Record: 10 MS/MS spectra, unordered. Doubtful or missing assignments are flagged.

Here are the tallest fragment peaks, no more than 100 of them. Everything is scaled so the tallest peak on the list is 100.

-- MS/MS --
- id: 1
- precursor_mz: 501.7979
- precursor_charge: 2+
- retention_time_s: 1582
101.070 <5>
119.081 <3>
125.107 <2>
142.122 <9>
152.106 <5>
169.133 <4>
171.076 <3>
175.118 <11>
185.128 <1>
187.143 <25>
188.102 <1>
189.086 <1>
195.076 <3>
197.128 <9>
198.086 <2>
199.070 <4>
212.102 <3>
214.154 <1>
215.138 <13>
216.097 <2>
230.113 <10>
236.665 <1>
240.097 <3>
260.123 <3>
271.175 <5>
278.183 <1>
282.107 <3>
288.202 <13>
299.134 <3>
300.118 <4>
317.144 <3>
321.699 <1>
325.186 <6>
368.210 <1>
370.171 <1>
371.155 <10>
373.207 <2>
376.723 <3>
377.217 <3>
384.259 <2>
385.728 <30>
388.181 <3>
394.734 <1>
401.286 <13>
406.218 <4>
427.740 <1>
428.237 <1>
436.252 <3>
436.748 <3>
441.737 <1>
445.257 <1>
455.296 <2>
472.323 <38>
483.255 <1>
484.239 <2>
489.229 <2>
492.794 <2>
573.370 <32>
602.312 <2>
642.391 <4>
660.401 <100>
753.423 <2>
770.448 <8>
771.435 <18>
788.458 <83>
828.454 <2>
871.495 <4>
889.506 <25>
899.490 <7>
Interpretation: ITQSTAILR, moderate
Matched peaks: y6 at 660.401, y7 at 788.458, y4 at 472.323, y5 at 573.370, y7-H2O^2 at 385.728, y8 at 889.506, a2 at 187.143, y7-NH3 at 771.435, y2 at 288.202, y3 at 401.286, b2 at 215.138, y1 at 175.118, TQ internal at 230.113, b2-H2O at 197.128, y7-H2O at 770.448, b3-H2O at 325.186, immonium Q at 101.070, y2-NH3 at 271.175, y6-H2O at 642.391, y8-H2O at 871.495, y8-H2O^2 at 436.252, TQS internal at 317.144, STA internal at 260.123, TQS-H2O internal at 299.134, ST-H2O internal at 171.076, y8-NH3^2 at 436.748, TQ-H2O internal at 212.102, QSTA internal at 388.181, b6 at 602.312, QS-H2O internal at 198.086, QS internal at 216.097, STAI internal at 373.207, y3-NH3 at 384.259, y4-NH3 at 455.296, p-H2O^2 at 492.794, ST internal at 189.086, y5-H2O^2 at 278.183, QS-CO internal at 188.102, y8^2 at 445.257, AI internal at 185.128, y4^2 at 236.665, y6-H2O^2 at 321.699, y7^2 at 394.734

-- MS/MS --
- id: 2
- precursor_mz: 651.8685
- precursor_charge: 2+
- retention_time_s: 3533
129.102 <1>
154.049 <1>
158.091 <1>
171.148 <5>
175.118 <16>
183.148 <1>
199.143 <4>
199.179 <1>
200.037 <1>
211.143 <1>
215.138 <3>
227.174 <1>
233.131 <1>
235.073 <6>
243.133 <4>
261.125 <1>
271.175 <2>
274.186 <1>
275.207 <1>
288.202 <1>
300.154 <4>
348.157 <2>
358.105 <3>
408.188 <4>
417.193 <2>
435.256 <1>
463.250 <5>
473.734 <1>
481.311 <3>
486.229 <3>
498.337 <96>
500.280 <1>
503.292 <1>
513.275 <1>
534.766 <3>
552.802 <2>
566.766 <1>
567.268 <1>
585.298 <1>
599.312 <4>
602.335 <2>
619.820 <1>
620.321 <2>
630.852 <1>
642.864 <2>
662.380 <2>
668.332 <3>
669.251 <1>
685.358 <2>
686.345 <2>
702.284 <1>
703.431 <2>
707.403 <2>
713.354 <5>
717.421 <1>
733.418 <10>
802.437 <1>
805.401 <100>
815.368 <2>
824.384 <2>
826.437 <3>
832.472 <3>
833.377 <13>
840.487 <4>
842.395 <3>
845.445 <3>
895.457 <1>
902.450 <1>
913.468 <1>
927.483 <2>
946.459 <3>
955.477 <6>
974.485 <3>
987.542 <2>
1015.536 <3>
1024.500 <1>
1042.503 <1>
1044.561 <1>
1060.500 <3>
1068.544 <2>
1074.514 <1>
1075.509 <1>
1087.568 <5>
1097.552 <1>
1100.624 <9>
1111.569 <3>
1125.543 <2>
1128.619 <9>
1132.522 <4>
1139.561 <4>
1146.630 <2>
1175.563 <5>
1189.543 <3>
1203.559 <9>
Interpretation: VVLEGGIDPILR + a sodium ion in place of a proton (+21.982 Da) (site open), high
Matched peaks: b8 at 805.401, y4 at 498.337, y1 at 175.118, b11 at 1128.619, a11 at 1100.624, b4 at 463.250, y10-NH3 at 1087.568, a2 at 171.148, y8 at 840.487, b2 at 199.143, y9-NH3 at 974.485, b10 at 1015.536, y4-NH3 at 481.311, y10^2 at 552.802, p-H2O^2 at 642.864, a10 at 987.542, y2-NH3 at 271.175, y11^2 at 602.335, y2 at 288.202, IL-CO internal at 199.179, y1-NH3 at 158.091, IL internal at 227.174, b9 at 902.450, a4 at 435.256, PI-CO internal at 183.148, PI internal at 211.143

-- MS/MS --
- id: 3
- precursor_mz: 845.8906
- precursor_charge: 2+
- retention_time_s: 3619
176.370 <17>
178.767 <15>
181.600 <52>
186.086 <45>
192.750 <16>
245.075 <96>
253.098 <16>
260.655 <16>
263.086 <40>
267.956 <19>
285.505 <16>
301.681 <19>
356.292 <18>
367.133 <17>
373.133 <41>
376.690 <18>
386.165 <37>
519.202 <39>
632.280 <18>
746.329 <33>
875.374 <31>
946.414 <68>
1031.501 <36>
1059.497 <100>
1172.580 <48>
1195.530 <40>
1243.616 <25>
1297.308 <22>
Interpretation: MKEEEVEALLAGQED, very high
Matched peaks: b9 at 1059.497, y2-H2O at 245.075, b8 at 946.414, b10 at 1172.580, GQ internal at 186.086, y3-H2O at 373.133, y2 at 263.086, y5 at 519.202, AGQE internal at 386.165, a9 at 1031.501, b6 at 746.329, b7 at 875.374, b11 at 1243.616, y6 at 632.280

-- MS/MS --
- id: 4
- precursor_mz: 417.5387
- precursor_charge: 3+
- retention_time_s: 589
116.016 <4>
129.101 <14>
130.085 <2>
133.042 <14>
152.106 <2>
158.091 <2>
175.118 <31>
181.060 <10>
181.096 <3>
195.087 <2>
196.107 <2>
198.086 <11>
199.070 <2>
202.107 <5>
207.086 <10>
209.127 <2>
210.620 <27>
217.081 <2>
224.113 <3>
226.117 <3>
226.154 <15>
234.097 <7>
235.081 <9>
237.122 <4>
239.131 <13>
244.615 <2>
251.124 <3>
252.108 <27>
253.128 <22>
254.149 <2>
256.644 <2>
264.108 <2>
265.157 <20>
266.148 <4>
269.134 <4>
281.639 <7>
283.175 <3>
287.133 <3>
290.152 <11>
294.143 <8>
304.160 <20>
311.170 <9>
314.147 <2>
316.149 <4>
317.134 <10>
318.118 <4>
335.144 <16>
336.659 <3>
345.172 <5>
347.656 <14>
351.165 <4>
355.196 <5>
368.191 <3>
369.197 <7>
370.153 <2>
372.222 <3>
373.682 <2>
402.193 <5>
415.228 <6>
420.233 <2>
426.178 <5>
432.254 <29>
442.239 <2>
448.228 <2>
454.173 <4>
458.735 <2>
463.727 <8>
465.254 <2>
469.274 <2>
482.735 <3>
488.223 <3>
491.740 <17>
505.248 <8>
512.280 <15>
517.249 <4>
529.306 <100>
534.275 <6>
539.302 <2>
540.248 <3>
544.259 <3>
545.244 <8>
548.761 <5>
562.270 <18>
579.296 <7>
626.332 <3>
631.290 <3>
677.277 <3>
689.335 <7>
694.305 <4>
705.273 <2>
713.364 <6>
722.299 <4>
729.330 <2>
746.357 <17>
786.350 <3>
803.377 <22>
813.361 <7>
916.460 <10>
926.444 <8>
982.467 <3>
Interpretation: no reliable match

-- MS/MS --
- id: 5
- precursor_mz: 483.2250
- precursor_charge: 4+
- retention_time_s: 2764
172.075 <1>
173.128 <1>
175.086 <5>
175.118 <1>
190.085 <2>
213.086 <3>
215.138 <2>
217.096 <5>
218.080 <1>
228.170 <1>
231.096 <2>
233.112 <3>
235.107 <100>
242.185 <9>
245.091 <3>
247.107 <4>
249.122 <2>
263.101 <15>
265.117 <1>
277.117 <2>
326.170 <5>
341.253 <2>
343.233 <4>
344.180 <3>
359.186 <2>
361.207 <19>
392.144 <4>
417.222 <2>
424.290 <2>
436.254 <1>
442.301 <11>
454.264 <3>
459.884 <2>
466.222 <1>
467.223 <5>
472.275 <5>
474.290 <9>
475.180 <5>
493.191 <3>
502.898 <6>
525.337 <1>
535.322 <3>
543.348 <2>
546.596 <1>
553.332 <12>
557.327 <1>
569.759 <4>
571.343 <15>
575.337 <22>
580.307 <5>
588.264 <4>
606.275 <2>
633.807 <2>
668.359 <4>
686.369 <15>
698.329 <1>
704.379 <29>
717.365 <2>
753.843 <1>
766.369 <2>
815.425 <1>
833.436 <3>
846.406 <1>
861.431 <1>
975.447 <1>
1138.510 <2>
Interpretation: EYLEEKYEEHLYER, high
Matched peaks: y4 at 580.307, y3 at 467.223, y8^2 at 569.759, y5 at 717.365, y9^2 at 633.807, y5^2 at 359.186, y8 at 1138.510, y7 at 975.447, y12^3 at 546.596, a2 at 265.117, y10^2 at 698.329, y6 at 846.406, y11-H2O^2 at 753.843, y1 at 175.118

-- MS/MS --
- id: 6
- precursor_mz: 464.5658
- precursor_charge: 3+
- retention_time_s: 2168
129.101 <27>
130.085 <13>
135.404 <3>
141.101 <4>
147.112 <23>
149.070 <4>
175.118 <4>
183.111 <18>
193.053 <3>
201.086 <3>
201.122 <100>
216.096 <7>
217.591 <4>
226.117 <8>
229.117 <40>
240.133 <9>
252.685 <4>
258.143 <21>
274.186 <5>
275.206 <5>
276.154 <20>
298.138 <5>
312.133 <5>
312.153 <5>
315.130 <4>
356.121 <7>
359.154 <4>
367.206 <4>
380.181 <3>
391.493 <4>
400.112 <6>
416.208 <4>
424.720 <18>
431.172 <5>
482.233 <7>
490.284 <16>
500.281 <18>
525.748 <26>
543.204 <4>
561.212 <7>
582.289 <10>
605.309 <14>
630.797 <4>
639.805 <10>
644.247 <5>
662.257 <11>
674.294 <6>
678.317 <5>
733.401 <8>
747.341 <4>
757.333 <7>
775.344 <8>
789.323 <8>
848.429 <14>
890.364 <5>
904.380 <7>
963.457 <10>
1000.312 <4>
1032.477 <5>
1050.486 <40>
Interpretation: LDLSDDKDTIEK, moderate
Matched peaks: a2 at 201.122, b2 at 229.117, y9 at 1050.486, y1-H2O at 129.101, y9^2 at 525.748, y1 at 147.112, y2-H2O at 258.143, y2 at 276.154, y7^2 at 424.720, y4 at 490.284, y7 at 848.429, y5 at 605.309, y1-NH3 at 130.085, y10^2 at 582.289, y8 at 963.457, y11^2 at 639.805, y6 at 733.401, y8^2 at 482.233, DLSD internal at 431.172, y9-H2O at 1032.477, y6^2 at 367.206, y7-NH3^2 at 416.208, y11-H2O^2 at 630.797, DDK internal at 359.154

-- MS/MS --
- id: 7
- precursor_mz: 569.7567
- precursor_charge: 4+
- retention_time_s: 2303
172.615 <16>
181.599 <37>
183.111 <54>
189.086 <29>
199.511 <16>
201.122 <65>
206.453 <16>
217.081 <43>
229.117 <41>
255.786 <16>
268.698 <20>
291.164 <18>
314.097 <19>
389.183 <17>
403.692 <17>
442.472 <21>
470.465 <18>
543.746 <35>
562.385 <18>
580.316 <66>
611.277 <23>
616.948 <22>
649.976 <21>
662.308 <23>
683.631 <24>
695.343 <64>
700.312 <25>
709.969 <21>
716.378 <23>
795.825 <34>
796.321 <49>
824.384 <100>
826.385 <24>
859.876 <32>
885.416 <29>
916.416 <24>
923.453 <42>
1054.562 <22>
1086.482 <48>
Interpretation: LDSELKNM(ox)QDM(diox)VEDYRNK, high
Matched peaks: y6 at 824.384, y4 at 580.316, a2 at 201.122, y5 at 695.343, y12^2+i at 796.321, y8 at 1086.482, SE internal at 217.081, y7 at 923.453, b2 at 229.117, y8^2 at 543.746, y12^2 at 795.825, y13^2 at 859.876, SE-CO internal at 189.086, y14^2 at 916.416, y14^3 at 611.277, y6-H2O^2 at 403.692

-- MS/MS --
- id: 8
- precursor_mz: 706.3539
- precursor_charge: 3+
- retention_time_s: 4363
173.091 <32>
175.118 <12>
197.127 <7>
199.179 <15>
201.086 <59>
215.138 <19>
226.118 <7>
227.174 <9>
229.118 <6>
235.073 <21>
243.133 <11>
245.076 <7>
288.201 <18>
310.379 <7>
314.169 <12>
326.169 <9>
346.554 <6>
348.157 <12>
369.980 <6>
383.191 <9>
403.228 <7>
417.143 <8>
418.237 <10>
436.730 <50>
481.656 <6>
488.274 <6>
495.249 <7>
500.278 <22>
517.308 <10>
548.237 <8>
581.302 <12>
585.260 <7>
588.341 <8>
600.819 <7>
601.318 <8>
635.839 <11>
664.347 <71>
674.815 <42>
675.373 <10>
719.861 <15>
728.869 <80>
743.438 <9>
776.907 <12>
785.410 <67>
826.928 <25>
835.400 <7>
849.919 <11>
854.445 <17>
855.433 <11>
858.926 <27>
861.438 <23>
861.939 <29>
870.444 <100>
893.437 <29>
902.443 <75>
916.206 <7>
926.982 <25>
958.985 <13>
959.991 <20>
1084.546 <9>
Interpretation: AEISM(ox)LEGAVLDIRYGVSR + a sodium ion in place of a proton (+21.982 Da) (site open), high
Matched peaks: y16-CH4SO^2 at 870.444, y13^2 at 728.869, y16^2 at 902.443, y12^2 at 664.347, y14^2 at 785.410, b2 at 201.086, a2 at 173.091, y16-H2O^2 at 893.437, y15^2 at 858.926, y15-CH4SO^2 at 826.928, y17-CH4SO^2 at 926.982, SM(ox) internal at 235.073, EI-CO internal at 215.138, y13-H2O^2 at 719.861, y17^2 at 958.985, ISM(ox) internal at 348.157, y5 at 581.302, y1 at 175.118, y14-NH3^2 at 776.907, b3 at 314.169, y15-H2O^2 at 849.919, y11^2 at 635.839, EI internal at 243.133, y4 at 418.237, b4-H2O at 383.191, b5 at 548.237

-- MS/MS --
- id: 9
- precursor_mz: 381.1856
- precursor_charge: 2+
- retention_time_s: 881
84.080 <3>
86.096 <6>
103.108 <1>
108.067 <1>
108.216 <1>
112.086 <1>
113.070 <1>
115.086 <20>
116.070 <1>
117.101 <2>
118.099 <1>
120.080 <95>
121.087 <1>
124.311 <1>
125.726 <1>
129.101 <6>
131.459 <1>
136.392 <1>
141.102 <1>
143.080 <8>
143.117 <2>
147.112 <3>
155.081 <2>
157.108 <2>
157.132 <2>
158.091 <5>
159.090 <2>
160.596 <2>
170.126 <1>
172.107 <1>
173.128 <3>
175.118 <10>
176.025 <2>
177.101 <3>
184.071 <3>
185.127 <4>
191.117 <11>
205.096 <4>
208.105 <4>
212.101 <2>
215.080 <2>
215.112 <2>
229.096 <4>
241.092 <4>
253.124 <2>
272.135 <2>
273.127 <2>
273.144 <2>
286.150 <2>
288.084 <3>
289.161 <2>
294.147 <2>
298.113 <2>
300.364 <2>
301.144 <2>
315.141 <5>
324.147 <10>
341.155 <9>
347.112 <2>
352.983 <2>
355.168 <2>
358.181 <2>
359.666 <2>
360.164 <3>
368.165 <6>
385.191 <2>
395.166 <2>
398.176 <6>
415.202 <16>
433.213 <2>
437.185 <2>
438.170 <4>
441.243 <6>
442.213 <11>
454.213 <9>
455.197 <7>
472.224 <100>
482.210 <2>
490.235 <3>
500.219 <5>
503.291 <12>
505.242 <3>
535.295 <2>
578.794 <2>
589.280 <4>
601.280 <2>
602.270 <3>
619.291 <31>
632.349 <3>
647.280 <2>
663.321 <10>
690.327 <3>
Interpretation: unidentified

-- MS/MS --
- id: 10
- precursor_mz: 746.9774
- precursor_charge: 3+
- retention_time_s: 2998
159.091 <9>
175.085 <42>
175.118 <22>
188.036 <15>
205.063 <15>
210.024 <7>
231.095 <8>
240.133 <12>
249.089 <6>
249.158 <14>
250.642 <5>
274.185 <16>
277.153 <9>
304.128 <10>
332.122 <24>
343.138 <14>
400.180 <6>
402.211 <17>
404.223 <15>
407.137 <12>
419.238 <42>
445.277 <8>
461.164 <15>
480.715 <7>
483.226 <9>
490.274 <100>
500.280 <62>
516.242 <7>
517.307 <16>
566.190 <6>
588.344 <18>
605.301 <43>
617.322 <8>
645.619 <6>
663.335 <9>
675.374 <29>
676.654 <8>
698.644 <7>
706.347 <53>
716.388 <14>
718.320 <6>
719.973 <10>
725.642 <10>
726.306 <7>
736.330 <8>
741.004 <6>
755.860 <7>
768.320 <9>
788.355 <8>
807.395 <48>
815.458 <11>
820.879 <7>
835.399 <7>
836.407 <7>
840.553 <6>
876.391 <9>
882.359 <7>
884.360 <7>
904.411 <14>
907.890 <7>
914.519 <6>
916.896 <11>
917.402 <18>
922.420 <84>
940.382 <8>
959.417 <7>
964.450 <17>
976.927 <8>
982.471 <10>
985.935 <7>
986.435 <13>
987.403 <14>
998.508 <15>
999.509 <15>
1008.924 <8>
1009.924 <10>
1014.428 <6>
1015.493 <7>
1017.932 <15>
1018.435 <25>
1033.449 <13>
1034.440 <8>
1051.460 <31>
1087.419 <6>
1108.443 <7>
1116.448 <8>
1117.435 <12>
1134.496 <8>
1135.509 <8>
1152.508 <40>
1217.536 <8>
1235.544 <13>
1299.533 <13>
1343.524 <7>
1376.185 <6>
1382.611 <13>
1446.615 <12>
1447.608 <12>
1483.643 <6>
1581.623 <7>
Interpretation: GMW(diox)EEKFM(ox)TEDTTDAPFR, low; else GM(diox)WEEKFM(ox)TEDTTDAPFR, very low
The fragments leave the site open.
Matched peaks (top candidate): y4 at 490.274, y8 at 922.420, y6 at 706.347, y7 at 807.395, y5 at 605.301, y3 at 419.238, y10 at 1152.508, y9 at 1051.460, y1 at 175.118, y15^2+i at 917.402, y3-NH3 at 402.211, y8-H2O at 904.411, y12-CH4SO at 1382.611, y11 at 1299.533, y11-CH4SO at 1235.544, y9-H2O at 1033.449, y12+i at 1447.608, b3 at 407.137, y12 at 1446.615, y15^2 at 916.896, p-CH4SO^3 at 725.642, immonium W at 159.091, b7 at 940.382, y10-H2O+i at 1135.509, y10-H2O at 1134.496, y9-NH3 at 1034.440, TE internal at 231.095, y15-H2O^2 at 907.890, M(ox)T internal at 249.089, b8 at 1087.419

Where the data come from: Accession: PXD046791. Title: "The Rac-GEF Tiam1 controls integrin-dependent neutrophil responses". The material is from Mus musculus. The sample: material: neutrophils; treatment: fMLP; bait GST-Rac1-G15A; extract: GST-Rac1-G15A pull-down, high-pH reversed-phase fractions. For digestion, trypsin was used. Fragment spectra were generated by HCD and measured on Orbitrap Fusion Lumos.